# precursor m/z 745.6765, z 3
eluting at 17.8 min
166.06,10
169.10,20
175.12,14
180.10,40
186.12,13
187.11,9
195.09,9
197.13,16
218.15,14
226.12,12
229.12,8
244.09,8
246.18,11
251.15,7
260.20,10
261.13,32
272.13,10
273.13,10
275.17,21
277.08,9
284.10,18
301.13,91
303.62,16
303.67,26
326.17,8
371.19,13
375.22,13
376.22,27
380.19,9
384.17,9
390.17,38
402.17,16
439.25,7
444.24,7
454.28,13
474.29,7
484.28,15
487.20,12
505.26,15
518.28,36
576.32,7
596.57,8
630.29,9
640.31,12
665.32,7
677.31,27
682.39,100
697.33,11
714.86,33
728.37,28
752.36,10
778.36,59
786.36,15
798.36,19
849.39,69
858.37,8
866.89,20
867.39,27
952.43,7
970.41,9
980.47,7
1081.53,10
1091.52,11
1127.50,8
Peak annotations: 218.15 (y2 +AK), 275.17 (y3 +G), 376.22 (y4 +T), 505.26 (y5 +E), 677.31 (y7 +GD), 778.36 (y8 +T), 849.39 (y9 +A), 798.36 (y17++), 866.89 (y18++ +H), 261.13 (b2 +LM(+15.99)), 390.17 (b3 +E), 640.31 (b5 +LH), 697.33 (b6 +G), 180.10 (y4-NH3++), 858.37 (y18-NH3++), 197.13 (b2-CH4SO), 326.17 (b3-CH4SO), 576.32 (b5-CH4SO), 952.43 (b9-H2O), 244.09 (internal GEG), 380.19 (internal ELH), 867.39 (y18++ M+1)
Best hit: LM(+15.99)ELHGEGSSSGK(+57.02)ATGDETGAK (more likely than not, 70%)
Observed mass: 2234.008 Da

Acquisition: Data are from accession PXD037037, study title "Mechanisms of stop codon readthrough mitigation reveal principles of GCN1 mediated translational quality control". Species in the dataset: Caenorhabditis elegans and Homo sapiens. Peptides were generated by digestion with trypsin. Instrument used: Q Exactive HF. Fragmentation used: HCD.